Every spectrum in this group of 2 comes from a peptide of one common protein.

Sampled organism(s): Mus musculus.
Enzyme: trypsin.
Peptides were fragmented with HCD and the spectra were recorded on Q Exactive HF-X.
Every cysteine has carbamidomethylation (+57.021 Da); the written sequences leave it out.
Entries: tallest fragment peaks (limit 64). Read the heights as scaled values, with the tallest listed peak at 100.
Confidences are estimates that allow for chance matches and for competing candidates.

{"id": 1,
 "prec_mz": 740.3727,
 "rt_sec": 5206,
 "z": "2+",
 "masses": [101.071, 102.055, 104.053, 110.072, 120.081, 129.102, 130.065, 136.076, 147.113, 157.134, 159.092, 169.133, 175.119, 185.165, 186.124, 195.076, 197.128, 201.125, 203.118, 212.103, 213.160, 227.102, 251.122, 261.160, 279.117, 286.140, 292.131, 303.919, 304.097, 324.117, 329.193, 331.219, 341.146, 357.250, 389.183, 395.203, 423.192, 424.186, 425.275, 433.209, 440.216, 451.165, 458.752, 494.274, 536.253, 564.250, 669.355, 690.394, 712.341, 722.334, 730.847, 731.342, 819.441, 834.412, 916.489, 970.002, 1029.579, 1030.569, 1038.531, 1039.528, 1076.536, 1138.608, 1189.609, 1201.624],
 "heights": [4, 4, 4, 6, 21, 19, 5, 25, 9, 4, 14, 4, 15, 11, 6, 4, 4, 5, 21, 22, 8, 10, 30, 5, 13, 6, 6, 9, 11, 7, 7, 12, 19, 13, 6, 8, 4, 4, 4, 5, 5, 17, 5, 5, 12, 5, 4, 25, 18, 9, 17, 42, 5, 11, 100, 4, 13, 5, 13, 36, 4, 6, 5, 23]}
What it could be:
- FMGDLPEPVVYGR, confident
Ion assignments:
immonium E: 102.06
immonium M: 104.05
immonium F: 120.08
immonium Y: 136.08
y1: 175.12
a2: 251.12
b2: 279.12
internal-GDL: 286.14
internal-MGD: 304.10
y3: 395.20
b4: 451.17
y8++: 458.75
y4: 494.27
a5: 536.25
b5: 564.25
y6: 690.39
y7: 819.44
y8: 916.49
y9: 1029.58
y11: 1201.62

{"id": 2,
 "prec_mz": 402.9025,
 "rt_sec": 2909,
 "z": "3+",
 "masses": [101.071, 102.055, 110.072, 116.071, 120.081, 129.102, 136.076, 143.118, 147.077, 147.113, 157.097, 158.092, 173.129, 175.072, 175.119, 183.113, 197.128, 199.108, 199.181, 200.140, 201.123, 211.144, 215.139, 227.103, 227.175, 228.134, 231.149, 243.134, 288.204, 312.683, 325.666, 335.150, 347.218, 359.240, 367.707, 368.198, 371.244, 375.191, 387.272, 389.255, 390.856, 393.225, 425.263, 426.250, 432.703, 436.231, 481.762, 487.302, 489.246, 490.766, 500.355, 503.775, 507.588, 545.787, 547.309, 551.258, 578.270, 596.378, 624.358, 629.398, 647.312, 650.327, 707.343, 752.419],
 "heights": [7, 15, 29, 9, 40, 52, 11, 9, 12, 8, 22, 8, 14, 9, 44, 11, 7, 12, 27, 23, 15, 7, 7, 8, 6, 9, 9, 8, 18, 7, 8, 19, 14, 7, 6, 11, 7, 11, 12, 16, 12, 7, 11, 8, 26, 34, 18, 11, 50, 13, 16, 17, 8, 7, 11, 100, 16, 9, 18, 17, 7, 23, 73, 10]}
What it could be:
- LLEVQHQALR, confident
Ion assignments:
immonium Q: 101.07
immonium E: 102.06
immonium H: 110.07
y1-NH3: 158.09
y1: 175.12
a2: 199.18
b2: 227.18
y2: 288.20
y5++: 312.68
y3: 359.24
y6-NH3++: 368.20
y7++: 426.25
y8-H2O++: 481.76
y4: 487.30
y8++: 490.77
y9++: 547.31
y5: 624.36
y6: 752.42

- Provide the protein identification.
  Unconventional myosin-VIIb (Myo7b, Q99MZ6).